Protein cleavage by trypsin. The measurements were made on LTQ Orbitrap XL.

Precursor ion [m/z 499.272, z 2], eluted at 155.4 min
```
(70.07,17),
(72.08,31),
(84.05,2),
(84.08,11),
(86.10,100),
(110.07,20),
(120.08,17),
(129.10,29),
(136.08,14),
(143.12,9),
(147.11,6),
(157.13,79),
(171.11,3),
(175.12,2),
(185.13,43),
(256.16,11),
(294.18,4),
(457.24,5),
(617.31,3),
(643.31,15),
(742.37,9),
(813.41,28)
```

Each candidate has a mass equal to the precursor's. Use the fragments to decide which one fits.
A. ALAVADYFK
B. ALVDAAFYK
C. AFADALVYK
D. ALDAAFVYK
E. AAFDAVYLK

Answer: A (ALAVADYFK). b and y ion matches: 8 for A, 4 for B, 1 for C, 3 for D and 1 for E.

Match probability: 99%
Explained peaks: imm V (72.08); imm K-NH3 (84.08); imm L/I (86.10); imm F (120.08); y1-H2O (129.10); imm Y (136.08); internal-AV-CO (143.12); y1 (147.11); a2 (157.13); internal-AV (171.11); b2 (185.13); b3 (256.16); y2 (294.18); y3 (457.24); y5 (643.31); y6 (742.37); y7 (813.41)